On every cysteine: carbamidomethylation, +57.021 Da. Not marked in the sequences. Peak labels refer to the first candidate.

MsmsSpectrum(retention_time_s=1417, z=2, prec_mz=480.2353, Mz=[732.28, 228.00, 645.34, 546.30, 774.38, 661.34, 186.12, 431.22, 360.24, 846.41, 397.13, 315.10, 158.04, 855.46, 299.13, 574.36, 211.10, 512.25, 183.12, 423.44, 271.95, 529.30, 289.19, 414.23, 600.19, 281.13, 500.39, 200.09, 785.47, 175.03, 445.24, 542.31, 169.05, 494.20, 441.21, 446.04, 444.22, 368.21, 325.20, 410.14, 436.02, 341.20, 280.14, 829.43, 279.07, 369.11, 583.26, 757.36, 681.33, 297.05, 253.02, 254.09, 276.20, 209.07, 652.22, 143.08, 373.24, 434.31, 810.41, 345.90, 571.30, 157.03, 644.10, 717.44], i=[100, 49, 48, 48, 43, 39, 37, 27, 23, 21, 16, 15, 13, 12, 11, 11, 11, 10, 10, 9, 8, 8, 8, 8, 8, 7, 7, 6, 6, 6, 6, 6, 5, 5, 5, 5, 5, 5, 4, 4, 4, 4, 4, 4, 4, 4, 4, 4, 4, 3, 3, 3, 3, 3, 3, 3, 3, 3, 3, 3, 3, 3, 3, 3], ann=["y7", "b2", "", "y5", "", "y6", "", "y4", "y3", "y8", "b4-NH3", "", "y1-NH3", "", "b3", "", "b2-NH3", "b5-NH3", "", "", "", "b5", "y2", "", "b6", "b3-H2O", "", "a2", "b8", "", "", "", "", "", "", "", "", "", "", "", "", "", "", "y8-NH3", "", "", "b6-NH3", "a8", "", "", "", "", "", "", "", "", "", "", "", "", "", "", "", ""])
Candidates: {"INADDAANR": "99%"}
PTMs: none; Molecular formula: C37H62N14O16; Calculated mass: 958.4468 Da; Backbone bonds with an ion: 8 of 8; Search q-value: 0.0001; Neutral mass: 958.456 Da

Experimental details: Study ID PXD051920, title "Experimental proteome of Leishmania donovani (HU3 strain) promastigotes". The sample under study is from Leishmania donovani. Mid-log promastigotes lysed in SDS/urea buffer; S-Trap trypsin digestion or short-run SDS-PAGE in-gel digestion with trypsin or chymotrypsin; C18 desalting; nanoLC (180 min gradient, C18) on LTQ-Orbitrap Velos Pro, top-20 DDA with dynamic exclusion. Experimental condition: strain: HU3; material: promastigote cells; time: mid-logarithmic growth phase; medium: RPMI with 10% fetal bovine serum and hemin. Protease used: trypsin. Instrument used: LTQ Orbitrap Velos. Low-resolution MS/MS; allow 0.5 m/z on fragment masses.